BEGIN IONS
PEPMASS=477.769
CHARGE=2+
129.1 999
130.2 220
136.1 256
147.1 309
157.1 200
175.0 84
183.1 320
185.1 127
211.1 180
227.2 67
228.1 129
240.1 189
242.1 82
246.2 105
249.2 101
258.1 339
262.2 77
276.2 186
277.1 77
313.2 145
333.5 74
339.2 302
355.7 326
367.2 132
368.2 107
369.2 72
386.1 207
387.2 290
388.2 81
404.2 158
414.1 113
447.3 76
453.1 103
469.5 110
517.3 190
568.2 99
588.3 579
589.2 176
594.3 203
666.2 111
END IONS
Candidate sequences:
- (-h2o)-EVGVALQEK: 0.99
Share of listed intensity explained: 56%
Bond coverage: 6 of 8
Protein: Aldo-keto reductase family 1 member B1 (Akr1b1, P07943)
Position in protein: 54-62
Organism: Rattus norvegicus
Neutral mass: 953.523 Da
Fragment annotation: 147.1 = y1 +K, 276.2 = y2 +E, 404.2 = y3 +Q, 517.3 = y4 +L, 588.3 = y5 +A, 211.1 = b2 +(-h2o)-EV, 367.2 = b4 +GV, 129.1 = y1-H2O, 258.1 = y2-H2O, 386.1 = y3-H2O, 387.2 = y3-NH3, 183.1 = a2, 240.1 = a3, 388.2 = y3-NH3 13C, 589.2 = y5 13C

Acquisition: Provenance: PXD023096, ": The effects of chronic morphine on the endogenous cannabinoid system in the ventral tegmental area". The origin of the sample is Rattus norvegicus. Experimental condition: strain: Sprague Dawley; material: ventral tegmental area tissue; extract: RIPA lysate, SDS-PAGE in-gel trypsin digest. The instrument used was Orbitrap Fusion Lumos. Expect fragment mass errors of up to 0.5 m/z.